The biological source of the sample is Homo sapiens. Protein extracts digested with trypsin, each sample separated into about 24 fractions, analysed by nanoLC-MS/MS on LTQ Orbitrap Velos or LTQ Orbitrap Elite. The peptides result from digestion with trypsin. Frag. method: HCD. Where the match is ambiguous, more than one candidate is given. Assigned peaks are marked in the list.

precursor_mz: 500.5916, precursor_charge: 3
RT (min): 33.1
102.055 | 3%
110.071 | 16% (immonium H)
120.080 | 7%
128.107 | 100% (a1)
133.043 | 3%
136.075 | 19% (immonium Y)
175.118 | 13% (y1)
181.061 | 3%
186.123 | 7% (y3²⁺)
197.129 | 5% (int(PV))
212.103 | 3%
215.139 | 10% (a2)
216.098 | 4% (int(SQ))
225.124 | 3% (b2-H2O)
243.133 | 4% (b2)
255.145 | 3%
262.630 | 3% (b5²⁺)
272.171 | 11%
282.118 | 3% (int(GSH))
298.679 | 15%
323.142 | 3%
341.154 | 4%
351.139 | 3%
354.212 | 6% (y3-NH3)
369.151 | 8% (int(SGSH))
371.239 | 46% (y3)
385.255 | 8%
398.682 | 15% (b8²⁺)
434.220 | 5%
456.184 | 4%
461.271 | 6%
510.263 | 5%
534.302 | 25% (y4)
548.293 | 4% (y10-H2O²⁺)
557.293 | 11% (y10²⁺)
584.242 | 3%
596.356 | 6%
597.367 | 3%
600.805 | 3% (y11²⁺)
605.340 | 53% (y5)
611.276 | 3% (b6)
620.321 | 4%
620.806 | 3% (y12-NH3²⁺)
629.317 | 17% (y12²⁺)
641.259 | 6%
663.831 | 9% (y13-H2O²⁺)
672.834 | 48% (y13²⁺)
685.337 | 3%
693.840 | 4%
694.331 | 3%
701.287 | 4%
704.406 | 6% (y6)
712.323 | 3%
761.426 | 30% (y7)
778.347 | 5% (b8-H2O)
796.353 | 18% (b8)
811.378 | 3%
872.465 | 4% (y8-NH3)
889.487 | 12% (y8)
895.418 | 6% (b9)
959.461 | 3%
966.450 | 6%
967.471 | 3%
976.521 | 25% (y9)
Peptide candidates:
* (ac)-LSGSHSQGVAYPVR: near certain, 99%
Mods: acetylation on the N-terminus; Elemental formula: C65H102N20O21; Theoretical neutral mass: 1498.7528 Da; Precursor mass error: +0.1 ppm; Intensity explained: 80%; Backbone bonds with an ion: 12 of 13; Protein match: Basement membrane-specific heparan sulfate proteoglycan core protein (HSPG2, P98160); Residues: 2524-2537; Precursor neutral mass: 1498.753 Da